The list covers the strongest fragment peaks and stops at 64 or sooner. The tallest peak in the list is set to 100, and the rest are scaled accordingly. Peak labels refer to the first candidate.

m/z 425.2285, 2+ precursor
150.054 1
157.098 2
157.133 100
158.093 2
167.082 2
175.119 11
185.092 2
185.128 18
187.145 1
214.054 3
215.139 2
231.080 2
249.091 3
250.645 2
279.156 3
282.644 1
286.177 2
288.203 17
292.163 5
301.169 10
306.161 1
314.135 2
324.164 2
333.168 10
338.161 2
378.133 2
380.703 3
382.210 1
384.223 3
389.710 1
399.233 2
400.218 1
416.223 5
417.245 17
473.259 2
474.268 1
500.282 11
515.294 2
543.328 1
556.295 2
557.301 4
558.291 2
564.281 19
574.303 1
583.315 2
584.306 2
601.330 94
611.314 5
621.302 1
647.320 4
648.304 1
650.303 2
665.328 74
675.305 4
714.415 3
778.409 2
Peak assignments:
157.133  a2
158.093  y1-NH3
175.119  y1
185.128  b2
187.145  internal IT-CO
215.139  internal IT
231.080  internal TM(ox)-H2O
249.091  internal TM(ox)
250.645  y4-CH4SO(2+)
282.644  y4(2+)
286.177  b3
288.203  y2
301.169  y5-CH4SO(2+)
324.164  y5-H2O(2+)
333.168  y5(2+)
378.133  internal TM(ox)E
380.703  y6-H2O(2+)
389.710  y6(2+)
399.233  y3-H2O
400.218  y3-NH3
416.223  p-H2O(2+)
417.245  y3
500.282  y4-CH4SO
564.281  y4
601.330  y5-CH4SO
647.320  y5-H2O
648.304  y5-NH3
665.328  y5
714.415  y6-CH4SO
778.409  y6
Possible identities:
- AITM(ox)EIR (almost certain, 99%)
Modified residues: oxidation on M4
Chemical formula: C35H64N10O12S
Calculated mass: 848.4426 Da
Matched intensity: 88%
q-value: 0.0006
Measured neutral mass: 848.442 Da
Order taken from the database: none

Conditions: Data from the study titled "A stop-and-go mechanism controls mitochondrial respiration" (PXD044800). Biological source: Saccharomyces cerevisiae. The sample: material: mitochondria. Protease: trypsin. Acquired on Orbitrap Exploris 480.